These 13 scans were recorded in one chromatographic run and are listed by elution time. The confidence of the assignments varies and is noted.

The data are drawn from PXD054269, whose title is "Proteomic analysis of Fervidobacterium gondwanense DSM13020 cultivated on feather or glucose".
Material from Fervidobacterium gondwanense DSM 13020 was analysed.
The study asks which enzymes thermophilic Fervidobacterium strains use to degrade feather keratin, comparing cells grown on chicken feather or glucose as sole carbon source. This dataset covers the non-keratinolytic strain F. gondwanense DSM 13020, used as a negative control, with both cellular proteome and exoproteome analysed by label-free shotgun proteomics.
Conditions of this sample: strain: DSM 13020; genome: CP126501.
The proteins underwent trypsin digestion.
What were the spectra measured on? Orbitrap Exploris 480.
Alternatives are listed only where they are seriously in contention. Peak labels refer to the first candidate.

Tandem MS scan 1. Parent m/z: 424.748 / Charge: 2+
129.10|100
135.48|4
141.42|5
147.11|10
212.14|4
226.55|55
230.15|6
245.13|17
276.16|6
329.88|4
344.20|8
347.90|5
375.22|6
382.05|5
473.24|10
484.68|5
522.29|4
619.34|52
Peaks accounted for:
m/z 147.11: y1 +K
m/z 276.16: y2 +E
m/z 375.22: y3 +V
m/z 522.29: y4 +F
m/z 619.34: y5 +P
m/z 230.15: b2 +TK
m/z 129.10: y1-18
m/z 212.14: b2-18
m/z 344.20: int PFV
m/z 473.24: int PFVE
Peptide candidates:
* TKPFVEK 99%
Explained intensity: 68% | Source protein: Amino acid/amide ABC transporter substrate-binding protein, HAAT family (TC 3.A.1.4.-) (SAMN02745226_00286, A0A1M7RX01)

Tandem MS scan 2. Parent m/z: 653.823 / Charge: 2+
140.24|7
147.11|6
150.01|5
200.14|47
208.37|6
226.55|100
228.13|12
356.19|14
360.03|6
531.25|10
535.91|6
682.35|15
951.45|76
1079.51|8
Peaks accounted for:
m/z 682.35: y6
m/z 951.45: y9 +PGD
m/z 1079.51: y10 +Q
m/z 228.13: b2 +NI
m/z 356.19: b3 +Q
m/z 531.25: y10-18(2+)
m/z 200.14: a2
Peptide candidates:
* NIQPGDTVSYGR 85%
* something else 15%
Explained intensity: 57% | Source protein: Alanine racemase (SAMN02745226_01068, A0A1M7SLW4)

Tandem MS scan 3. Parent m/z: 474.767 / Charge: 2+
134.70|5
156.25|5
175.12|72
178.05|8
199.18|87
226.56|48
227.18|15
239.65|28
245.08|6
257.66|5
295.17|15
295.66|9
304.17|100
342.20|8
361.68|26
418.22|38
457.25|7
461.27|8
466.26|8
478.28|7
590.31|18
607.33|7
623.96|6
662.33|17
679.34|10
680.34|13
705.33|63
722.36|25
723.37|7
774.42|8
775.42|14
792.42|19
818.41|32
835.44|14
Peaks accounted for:
m/z 607.33: y4
m/z 304.17: y4(2+)
m/z 722.36: y5 +D
m/z 361.68: y5(2+)
m/z 835.44: y6 +I
m/z 418.22: y6(2+)
m/z 227.18: b2 +LI
m/z 342.20: b3 +D
m/z 590.31: y4-17
m/z 705.33: y5-17
m/z 818.41: y6-17
m/z 199.18: a2
Peptide candidates:
* LIDRW(kyn)NK 85%
* something else 15%
Explained intensity: 57% | Source protein: Iron(III) transport system substrate-binding protein (SAMN02745226_00300, A0A1M7RXN2)

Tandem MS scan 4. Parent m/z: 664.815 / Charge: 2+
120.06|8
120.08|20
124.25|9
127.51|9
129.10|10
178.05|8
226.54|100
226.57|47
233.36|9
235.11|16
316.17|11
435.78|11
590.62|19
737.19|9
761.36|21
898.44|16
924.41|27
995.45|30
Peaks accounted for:
m/z 761.36: y7
m/z 924.41: y8 +Y
m/z 995.45: y9 +A
m/z 235.11: b2 +FS
m/z 316.17: b3-18
m/z 120.08: F immonium
Peptide candidates:
* FSVAYNQGN(deam)TAR 30%
* FSVAYNQ(deam)GNTAR 30%
* FSVAYN(deam)QGNTAR 30%
* something else 10%
Source protein: Peptide/nickel transport system substrate-binding protein (SAMN02745226_00706, A0A1M7SBG3)

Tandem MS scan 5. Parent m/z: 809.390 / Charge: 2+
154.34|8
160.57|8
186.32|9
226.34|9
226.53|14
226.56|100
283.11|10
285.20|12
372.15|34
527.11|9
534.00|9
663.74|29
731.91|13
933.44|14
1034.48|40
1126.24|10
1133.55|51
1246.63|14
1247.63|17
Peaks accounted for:
m/z 933.44: y8
m/z 1034.48: y9 +T
m/z 1133.55: y10 +V
m/z 1246.63: y11 +I
m/z 372.15: b5
m/z 283.11: b4-18
m/z 1247.63: y11 13C
Peptide candidates:
* GDAGAIVTNDDTLAER 90%
Explained intensity: 44% | Source protein: dTDP-4-amino-4,6-dideoxygalactose transaminase (SAMN02745226_01755, A0A1M7T9U2)

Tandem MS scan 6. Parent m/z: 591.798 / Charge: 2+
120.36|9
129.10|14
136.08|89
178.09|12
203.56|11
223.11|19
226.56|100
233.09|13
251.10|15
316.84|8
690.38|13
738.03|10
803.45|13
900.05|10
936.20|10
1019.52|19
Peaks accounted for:
m/z 690.38: y6
m/z 803.45: y7 +I
m/z 1019.52: y9 +SE
m/z 251.10: b2 +YS
m/z 129.10: y1-18
m/z 233.09: b2-18
m/z 223.11: a2
m/z 136.08: Y immonium
Peptide candidates:
* YSEISDVIQ(deam)K 80%
* something else 20%

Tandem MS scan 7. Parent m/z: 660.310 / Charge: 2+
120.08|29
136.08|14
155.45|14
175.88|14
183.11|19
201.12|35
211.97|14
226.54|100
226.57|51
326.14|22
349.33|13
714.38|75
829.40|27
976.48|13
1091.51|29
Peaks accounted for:
m/z 714.38: y6
m/z 829.40: y7 +D
m/z 976.48: y8 +F
m/z 1091.51: y9 +D
m/z 326.14: b3-18
m/z 201.12: a2
m/z 120.08: F immonium
Peptide candidates:
* EVDFDPIEAQ(deam)R 80%
* something else 20%

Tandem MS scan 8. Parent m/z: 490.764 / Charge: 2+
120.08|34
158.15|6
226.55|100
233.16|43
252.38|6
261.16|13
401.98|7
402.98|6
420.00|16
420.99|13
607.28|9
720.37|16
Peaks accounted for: no ion series assigned
Peptide candidates: none found

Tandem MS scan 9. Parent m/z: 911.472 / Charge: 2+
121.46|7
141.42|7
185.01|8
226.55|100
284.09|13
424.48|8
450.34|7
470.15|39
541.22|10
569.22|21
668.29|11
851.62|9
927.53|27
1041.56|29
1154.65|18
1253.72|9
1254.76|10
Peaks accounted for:
m/z 927.53: y8
m/z 1041.56: y9 +N
m/z 1154.65: y10 +I
m/z 1253.72: y11 +V
m/z 284.09: b3 +EN(-nh3)G
m/z 470.15: b5 +AD
m/z 569.22: b6 +V
m/z 668.29: b7 +V
m/z 541.22: a6
Peptide candidates:
* EN(-nh3)GADVVINPAEKDLVR 40%
* something else 60%

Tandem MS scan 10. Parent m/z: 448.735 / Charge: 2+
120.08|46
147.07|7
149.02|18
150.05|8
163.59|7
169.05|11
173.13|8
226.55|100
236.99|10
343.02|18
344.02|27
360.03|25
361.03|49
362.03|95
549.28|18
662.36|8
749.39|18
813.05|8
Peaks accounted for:
m/z 549.28: y4
m/z 662.36: y5 +I
m/z 749.39: y6 +S
m/z 120.08: F immonium
Peptide candidates:
* FSISW(kyn)PR 35%
* FSLSW(kyn)PR 35%
* something else 30%

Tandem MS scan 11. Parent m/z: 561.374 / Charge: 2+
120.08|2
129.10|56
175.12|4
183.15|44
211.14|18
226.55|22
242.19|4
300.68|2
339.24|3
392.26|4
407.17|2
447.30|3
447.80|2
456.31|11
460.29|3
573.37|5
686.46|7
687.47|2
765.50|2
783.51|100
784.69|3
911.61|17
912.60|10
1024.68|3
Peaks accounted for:
m/z 175.12: y1 +R
m/z 460.29: y4 +VSV
m/z 573.37: y5 +L
m/z 686.46: y6 +L
m/z 783.51: y7 +P
m/z 392.26: y7(2+)
m/z 911.61: y8 +K
m/z 456.31: y8(2+)
m/z 1024.68: y9 +I
m/z 211.14: b2 +PI
m/z 339.24: b3 +K
m/z 765.50: y7-18
m/z 447.30: y8-18(2+)
m/z 447.80: y8-17(2+)
m/z 183.15: a2
m/z 242.19: int IK
Peptide candidates:
* PIKPLLVSVR 99%
Explained intensity: 70% | Source protein: Pyruvate, phosphate dikinase (SAMN02745226_00613, A0A1M7S7Q3)

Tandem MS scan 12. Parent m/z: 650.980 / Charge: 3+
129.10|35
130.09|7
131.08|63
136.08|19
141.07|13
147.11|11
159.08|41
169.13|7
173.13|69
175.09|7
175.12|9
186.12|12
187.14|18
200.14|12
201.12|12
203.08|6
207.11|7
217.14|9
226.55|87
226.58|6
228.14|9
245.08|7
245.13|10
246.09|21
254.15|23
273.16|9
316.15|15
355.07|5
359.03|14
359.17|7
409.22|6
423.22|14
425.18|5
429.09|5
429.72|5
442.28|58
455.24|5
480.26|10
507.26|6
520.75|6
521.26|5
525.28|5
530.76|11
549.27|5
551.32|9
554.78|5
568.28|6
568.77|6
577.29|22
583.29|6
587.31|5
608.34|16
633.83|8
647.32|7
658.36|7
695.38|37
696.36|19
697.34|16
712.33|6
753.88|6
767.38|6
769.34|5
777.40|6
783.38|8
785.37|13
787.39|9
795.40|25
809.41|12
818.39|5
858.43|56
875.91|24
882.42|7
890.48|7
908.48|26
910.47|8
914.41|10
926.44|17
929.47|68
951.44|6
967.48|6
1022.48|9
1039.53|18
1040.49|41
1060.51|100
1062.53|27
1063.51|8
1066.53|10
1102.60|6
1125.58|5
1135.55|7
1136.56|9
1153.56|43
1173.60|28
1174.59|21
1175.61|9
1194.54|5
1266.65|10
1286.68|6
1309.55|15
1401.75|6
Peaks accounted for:
m/z 175.12: y1 +R
m/z 442.28: y4 +PAV
m/z 658.36: y6 +TD
m/z 787.39: y7 +E
m/z 858.43: y8 +A
m/z 429.72: y8(2+)
m/z 929.47: y9 +A
m/z 697.34: y13(2+)
m/z 753.88: y14(2+) +L
m/z 818.39: y15(2+) +E
m/z 875.91: y16(2+) +D
m/z 201.12: b2 +SL
m/z 316.15: b3 +D
m/z 951.44: b8
m/z 1022.48: b9 +A
m/z 173.13: a2
Peptide candidates:
* SLDELIEEAAAETDPAVR plus a sodium ion in place of a proton (+21.982 Da), site not determined 90%
Source protein: Peptide/nickel transport system substrate-binding protein (SAMN02745226_00706, A0A1M7SBG3)

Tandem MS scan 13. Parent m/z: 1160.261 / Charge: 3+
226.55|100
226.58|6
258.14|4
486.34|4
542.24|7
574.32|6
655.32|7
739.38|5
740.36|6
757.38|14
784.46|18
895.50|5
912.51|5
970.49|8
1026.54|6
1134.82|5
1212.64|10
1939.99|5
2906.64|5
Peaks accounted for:
m/z 574.32: y5
m/z 784.46: y7 +PI
m/z 912.51: y8 +Q
m/z 1026.54: y9 +N
m/z 1212.64: y10 +W
m/z 757.38: b8
m/z 258.14: y2-18
m/z 895.50: y8-17
m/z 739.38: b8-18
m/z 740.36: b8-17
m/z 542.24: int PEVTD
Peptide candidates:
* TSNGVQAVPEVTDILSDLVEQAWNQPINAIEK 60%
* something else 40%